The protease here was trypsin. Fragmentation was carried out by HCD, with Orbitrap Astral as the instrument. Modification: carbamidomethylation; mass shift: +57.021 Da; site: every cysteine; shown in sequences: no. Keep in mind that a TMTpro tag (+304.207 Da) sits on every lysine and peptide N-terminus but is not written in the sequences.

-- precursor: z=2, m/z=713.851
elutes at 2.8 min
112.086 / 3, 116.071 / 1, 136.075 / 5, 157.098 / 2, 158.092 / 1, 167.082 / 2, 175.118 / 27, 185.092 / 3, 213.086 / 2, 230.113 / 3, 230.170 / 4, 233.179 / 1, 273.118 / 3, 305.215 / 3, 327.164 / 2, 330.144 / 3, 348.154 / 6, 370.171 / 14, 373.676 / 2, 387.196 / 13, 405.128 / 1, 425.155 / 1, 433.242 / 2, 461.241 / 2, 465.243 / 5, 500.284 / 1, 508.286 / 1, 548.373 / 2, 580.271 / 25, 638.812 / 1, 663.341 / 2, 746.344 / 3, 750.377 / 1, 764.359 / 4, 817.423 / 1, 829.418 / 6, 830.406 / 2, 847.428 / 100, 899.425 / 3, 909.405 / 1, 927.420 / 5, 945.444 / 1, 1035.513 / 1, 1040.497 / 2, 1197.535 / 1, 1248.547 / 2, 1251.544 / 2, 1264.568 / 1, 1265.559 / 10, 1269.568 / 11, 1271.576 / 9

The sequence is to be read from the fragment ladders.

The precursor, m/z 713.851 with charge state 2+, has neutral mass 1425.687 Da.

y series, C-terminal end first, starting from the mass of water plus a proton (19.018):
y1 175.118: +156.100 = R
y3 387.196: +212.078 = a gap that could be D + P
y4 500.284: +113.088 = L/I
y5 663.341: +163.057 = Y
y6 750.377: +87.036 = S
y7 847.428: +97.051 = P
Final y -> MH+: 579.27 = a gap that could be C(+57.02) + D, after taking off the terminal +304.21

Here is the b series, read from the N-terminus and starting from a proton (1.007):
b1 465.243: +464.236 = C(+57.02) with the terminal +304.21
b2 580.271: +115.028 = D
b4 764.359: +184.088 = a gap that could be P + S
b5 927.420: +163.061 = Y
b6 1040.497: +113.077 = L/I
MH+ less water exceeds the last b ion by 368.19, corresponding to unidentified residues

These singly charged ions give only part of the sequence: CDPSYL{212.078}R. Leu and Ile weigh the same, so both are written L.

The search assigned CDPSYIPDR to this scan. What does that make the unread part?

212.078 Da is PD, whose residues add up to 212.080.
Whole peptide: calculated 1425.688 Da, measured 1425.687.

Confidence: firm
Fragment matches: 112.086 imm(R-NH3); 136.075 imm(Y); 157.098 int PS-CO; 158.092 y1-NH3+; 167.082 int PS-H2O; 175.118 y1+; 185.092 int PS; 213.086 int DP; 273.118 y2-NH3+; 305.215 tag ion; 330.144 int PSY-H2O; 348.154 int PSY; 370.171 y3-NH3+; 387.196 y3+; 461.241 int PSYI; 465.243 b1+; 500.284 y4+; 580.271 b2+; 663.341 y5+; 746.344 b4-H2O+; 750.377 y6+; 764.359 b4+; 829.418 y7-H2O+; 830.406 y7-NH3+; 847.428 y7+; 899.425 a5+; 909.405 b5-H2O+; 927.420 b5+; 945.444 y8-NH3+; 1040.497 b6+